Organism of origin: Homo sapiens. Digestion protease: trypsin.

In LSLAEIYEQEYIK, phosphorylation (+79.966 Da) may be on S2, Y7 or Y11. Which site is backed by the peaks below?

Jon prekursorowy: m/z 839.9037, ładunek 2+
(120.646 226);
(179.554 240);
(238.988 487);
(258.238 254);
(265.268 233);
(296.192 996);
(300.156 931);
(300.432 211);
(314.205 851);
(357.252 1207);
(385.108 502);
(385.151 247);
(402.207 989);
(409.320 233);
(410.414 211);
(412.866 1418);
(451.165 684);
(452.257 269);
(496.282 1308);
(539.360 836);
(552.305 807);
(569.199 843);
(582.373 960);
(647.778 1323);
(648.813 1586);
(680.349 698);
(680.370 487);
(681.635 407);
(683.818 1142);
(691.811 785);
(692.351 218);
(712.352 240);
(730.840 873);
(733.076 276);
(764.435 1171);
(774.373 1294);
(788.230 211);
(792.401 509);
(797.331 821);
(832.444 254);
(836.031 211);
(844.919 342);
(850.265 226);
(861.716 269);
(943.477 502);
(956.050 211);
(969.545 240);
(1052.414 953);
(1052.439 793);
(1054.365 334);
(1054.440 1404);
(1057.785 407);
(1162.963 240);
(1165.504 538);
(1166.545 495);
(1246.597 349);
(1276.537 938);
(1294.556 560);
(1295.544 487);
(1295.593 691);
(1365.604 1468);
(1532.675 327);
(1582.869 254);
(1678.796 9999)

The peptide is LSLAEIY(+79.97)EQEYIK; the site is Y7. For y4 at 552.305 and y5 at 680.370, Y7 gives a match and placement on Y11 gives none. Agreement with b3 at 314.205, y9²⁺ at 647.778 and y10 at 1365.604 is found for Y7 but not for S2.

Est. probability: 98%
Assignments: 296.192 b3-H2O; 314.205 b3; 496.282 b5-H2O; 552.305 y4; 647.778 y9²⁺; 680.370 y5; 730.840 y11-H2O²⁺; 1052.439 y7; 1165.504 y8; 1276.537 y9-H2O; 1294.556 y9; 1365.604 y10; 1532.675 b12; 1678.796 precursor